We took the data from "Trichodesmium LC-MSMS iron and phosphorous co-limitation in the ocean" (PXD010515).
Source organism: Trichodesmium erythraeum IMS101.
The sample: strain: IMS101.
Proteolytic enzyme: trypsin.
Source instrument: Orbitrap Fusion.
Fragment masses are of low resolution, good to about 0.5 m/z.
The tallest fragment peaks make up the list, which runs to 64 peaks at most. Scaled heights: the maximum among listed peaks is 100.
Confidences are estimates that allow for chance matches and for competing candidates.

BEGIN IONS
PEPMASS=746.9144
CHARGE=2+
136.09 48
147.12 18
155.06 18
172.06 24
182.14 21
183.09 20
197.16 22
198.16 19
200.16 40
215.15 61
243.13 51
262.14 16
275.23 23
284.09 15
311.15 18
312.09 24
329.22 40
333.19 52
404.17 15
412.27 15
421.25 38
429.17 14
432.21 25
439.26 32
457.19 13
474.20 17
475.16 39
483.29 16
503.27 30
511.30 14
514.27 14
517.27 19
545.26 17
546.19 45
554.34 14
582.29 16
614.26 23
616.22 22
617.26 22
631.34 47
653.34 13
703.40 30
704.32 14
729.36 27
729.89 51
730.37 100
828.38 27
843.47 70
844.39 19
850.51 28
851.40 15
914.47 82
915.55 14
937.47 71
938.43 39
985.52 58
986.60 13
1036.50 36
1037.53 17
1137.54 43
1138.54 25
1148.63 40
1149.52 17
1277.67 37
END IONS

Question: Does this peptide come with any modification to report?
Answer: No, none to report.

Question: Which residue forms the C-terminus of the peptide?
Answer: Lysine, written K.

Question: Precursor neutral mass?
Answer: 1491.814 Da = 2 × (m/z − 1.00728).

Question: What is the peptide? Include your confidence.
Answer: ELLTVSFGELEKK (high, 99%)

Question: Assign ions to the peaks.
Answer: 937.47 -> y8+, 215.15 -> a2+, 243.13 -> b2+, 1137.54 -> y10+, 938.43 -> y8+ isotope, 1036.50 -> y9+, 439.26 -> b4-H2O+, 703.40 -> y6+, 850.51 -> y7+, 1138.54 -> y10+ isotope, 275.23 -> y2+, 517.27 -> y4+, 147.12 -> y1+, 1037.53 -> y9+ isotope, 851.40 -> y7+ isotope, 404.17 -> y3+, 704.32 -> y6+ isotope, 429.17 -> a4+, 457.19 -> b4+

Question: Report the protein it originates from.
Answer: RNAse R (Tery_1511, Q115M8), residues 255 to 267.